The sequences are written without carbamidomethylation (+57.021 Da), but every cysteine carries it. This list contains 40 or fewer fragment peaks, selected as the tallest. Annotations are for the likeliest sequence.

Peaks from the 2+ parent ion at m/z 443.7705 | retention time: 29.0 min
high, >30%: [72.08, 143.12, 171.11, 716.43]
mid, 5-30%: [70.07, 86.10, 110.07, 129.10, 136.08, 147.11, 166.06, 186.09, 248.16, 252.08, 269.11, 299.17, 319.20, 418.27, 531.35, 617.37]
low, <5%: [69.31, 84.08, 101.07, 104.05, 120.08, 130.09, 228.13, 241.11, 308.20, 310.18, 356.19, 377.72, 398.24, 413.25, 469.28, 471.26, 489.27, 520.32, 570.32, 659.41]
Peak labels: {"147.11": "y1 +K", "248.16": "y2 +T", "319.20": "y3 +A", "418.27": "y4 +V", "531.35": "y5 +I", "659.41": "y6 +Q", "716.43": "y7 +G", "171.11": "b2 +AV", "228.13": "b3 +G", "356.19": "b4 +Q", "469.28": "b5 +I", "129.10": "y1-H2O", "130.09": "y1-NH3", "143.12": "a2", "186.09": "GQ internal", "299.17": "GQI internal", "398.24": "VGQI internal", "72.08": "immonium V", "84.08": "immonium K-NH3", "86.10": "immonium L/I", "101.07": "immonium Q"}
Shortlist:
* AVGQIVATK [firm, 99%]
Error: -2.2 ppm
Explained intensity: 76%
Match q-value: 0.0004
Measured neutral mass: 885.526 Da

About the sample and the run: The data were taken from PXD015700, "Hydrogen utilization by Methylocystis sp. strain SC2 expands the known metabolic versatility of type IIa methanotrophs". The specimen is from Methylocystis hydrogenophila. Sample conditions: strain: SC2; material: cells. The peptides result from digestion with trypsin. The mass spectrometer was Q Exactive.